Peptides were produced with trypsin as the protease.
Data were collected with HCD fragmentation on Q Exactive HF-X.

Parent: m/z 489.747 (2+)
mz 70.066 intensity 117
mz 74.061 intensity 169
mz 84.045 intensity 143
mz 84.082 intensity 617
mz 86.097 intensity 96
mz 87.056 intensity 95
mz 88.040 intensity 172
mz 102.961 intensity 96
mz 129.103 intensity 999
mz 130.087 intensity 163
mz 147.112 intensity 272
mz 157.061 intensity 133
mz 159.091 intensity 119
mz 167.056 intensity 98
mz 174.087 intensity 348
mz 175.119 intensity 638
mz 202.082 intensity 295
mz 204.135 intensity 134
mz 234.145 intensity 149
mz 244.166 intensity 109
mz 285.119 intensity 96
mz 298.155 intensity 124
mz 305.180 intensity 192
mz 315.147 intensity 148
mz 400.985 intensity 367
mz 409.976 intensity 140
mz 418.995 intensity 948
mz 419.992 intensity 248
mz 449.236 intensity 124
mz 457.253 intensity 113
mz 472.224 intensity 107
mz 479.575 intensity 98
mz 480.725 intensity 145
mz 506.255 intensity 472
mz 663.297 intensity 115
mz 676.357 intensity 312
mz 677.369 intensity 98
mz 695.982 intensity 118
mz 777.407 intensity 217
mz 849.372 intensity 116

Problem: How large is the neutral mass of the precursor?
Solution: It is 977.479 Da, since (m/z − 1.00728) × 2 gives that value.

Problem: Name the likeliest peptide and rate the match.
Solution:
1. NSTGLGSQSK [very strong]

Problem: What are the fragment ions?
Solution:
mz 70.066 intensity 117 ?
mz 74.061 intensity 169 imm T
mz 84.045 intensity 143 imm Q-NH3
mz 84.082 intensity 617 imm K-NH3
mz 86.097 intensity 96 imm L/I
mz 87.056 intensity 95 a1+
mz 88.040 intensity 172 ?
mz 102.961 intensity 96 ?
mz 129.103 intensity 999 y1-H2O+
mz 130.087 intensity 163 y1-NH3+
mz 147.112 intensity 272 y1+
mz 157.061 intensity 133 ?
mz 159.091 intensity 119 ?
mz 167.056 intensity 98 ?
mz 174.087 intensity 348 a2+
mz 175.119 intensity 638 ?
mz 202.082 intensity 295 b2+
mz 204.135 intensity 134 ?
mz 234.145 intensity 149 y2+
mz 244.166 intensity 109 ?
mz 285.119 intensity 96 b3-H2O+
mz 298.155 intensity 124 ?
mz 305.180 intensity 192 ?
mz 315.147 intensity 148 ?
mz 400.985 intensity 367 ?
mz 409.976 intensity 140 ?
mz 418.995 intensity 948 ?
mz 419.992 intensity 248 ?
mz 449.236 intensity 124 y4+
mz 457.253 intensity 113 ?
mz 472.224 intensity 107 ?
mz 479.575 intensity 98 ?
mz 480.725 intensity 145 ?
mz 506.255 intensity 472 y5+
mz 663.297 intensity 115 ?
mz 676.357 intensity 312 y7+
mz 677.369 intensity 98 ?
mz 695.982 intensity 118 ?
mz 777.407 intensity 217 y8+
mz 849.372 intensity 116 ?

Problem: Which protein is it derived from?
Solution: Trinucleotide repeat-containing gene 6A protein (Tnrc6a, Q3UHK8), residues 270 to 279.

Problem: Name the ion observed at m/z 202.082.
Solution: The peak at m/z 202.082 is the ion b2+, which here means the first 2 residues (NS), charge 1+.

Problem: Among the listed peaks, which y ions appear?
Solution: y1, y2, y4, y5, y7 and y8.

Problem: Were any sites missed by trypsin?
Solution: None.